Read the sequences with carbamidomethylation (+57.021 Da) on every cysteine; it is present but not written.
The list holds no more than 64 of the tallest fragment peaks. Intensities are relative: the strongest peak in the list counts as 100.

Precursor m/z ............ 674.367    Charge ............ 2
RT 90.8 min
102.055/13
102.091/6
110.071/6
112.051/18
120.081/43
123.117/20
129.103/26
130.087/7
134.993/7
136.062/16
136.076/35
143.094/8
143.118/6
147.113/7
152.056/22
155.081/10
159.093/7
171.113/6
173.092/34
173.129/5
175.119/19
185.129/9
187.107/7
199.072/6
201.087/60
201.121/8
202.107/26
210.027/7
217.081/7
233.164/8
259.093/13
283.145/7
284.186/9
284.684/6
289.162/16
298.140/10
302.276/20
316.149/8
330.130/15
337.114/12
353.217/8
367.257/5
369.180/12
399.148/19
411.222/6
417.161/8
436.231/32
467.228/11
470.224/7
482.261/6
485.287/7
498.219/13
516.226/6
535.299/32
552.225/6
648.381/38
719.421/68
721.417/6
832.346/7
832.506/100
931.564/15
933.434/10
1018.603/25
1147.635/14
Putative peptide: AEESVLALVFGGR
Estimated confidence: very strong
Modifications: none
Calculated mass: 1346.7194 Da
Share of listed intensity explained: 61%
Cleavages seen: 10 of 12
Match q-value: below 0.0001
Source protein: Potassium channel tetramerisation-type BTB domain-containing protein (Esi_0004_0222, D8LMI2)
Position in protein: 117-129
Species: Ectocarpus siliculosus
Neutral mass: 1346.719 Da
Order taken from the database: A1-E2
What each peak is: 175.119 -> y1, 289.162 -> y3, 436.231 -> y4, 535.299 -> y5, 648.381 -> y6, 719.421 -> y7, 832.506 -> y8, 931.564 -> y9, 1018.603 -> y10, 1147.635 -> y11, 201.087 -> b2, 330.130 -> b3, 417.161 -> b4, 516.226 -> b5, 399.148 -> b4-18, 498.219 -> b5-18, 173.092 -> a2, 185.129 -> int LA, 187.107 -> int SV, 199.072 -> int ES-18, 217.081 -> int ES, 259.093 -> int EE, 298.140 -> int ESV-18, 316.149 -> int ESV, 102.055 -> immonium E, 120.081 -> immonium F

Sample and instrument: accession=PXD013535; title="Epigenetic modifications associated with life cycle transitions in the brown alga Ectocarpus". The biological source of the sample is Ectocarpus siliculosus. Digestion enzyme: trypsin. Peptides were fragmented with HCD and the spectra were recorded on Q Exactive HF-X.